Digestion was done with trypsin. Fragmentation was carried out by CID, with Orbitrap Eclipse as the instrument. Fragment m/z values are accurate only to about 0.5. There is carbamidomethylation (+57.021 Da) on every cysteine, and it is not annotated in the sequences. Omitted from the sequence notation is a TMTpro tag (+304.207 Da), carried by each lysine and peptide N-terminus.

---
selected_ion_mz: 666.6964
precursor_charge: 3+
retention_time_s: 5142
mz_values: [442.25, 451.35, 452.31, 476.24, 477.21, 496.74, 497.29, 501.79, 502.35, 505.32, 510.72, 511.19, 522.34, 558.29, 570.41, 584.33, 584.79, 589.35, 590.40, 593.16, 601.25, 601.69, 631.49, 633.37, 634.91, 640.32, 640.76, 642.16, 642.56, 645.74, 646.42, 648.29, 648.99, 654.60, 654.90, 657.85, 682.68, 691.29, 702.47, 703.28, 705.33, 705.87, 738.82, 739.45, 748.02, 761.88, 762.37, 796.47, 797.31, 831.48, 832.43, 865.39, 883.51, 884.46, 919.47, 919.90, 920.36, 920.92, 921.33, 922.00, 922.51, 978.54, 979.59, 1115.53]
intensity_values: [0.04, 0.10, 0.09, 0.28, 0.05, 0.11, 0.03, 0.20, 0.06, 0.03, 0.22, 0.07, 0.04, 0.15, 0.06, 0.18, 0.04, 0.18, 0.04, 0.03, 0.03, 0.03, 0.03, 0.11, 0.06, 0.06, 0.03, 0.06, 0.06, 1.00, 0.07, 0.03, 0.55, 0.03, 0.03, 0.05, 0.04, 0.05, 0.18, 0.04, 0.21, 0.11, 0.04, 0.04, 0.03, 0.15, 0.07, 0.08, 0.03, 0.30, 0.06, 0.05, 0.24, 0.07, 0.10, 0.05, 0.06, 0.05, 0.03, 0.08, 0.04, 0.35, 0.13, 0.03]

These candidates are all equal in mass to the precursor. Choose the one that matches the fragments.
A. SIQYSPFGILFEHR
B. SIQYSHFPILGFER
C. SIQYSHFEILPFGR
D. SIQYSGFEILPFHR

Option C. For the b and y ions, the match counts are 7 for A, 12 for B, 17 for C and 7 for D.

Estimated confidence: very high, 99%
Fragment ions:
y4: 476.24
y5 +L: 589.35
y6 +I: 702.47
y7 +E: 831.48
y8 +F: 978.54
y9 +H: 1115.53
y9++: 558.29
b2 +SI: 505.32
b3 +Q: 633.37
b4 +Y: 796.47
b5 +S: 883.51
b6++ +H: 510.72
b7++ +F: 584.33
b8++ +E: 648.99
b9++ +I: 705.33
b10++ +L: 761.88
y4 iso1: 477.21
y5 iso1: 590.40
y6 iso1: 703.28
b4 iso1: 797.31
y7 iso1: 832.43
b5 iso1: 884.46
y8 iso1: 979.59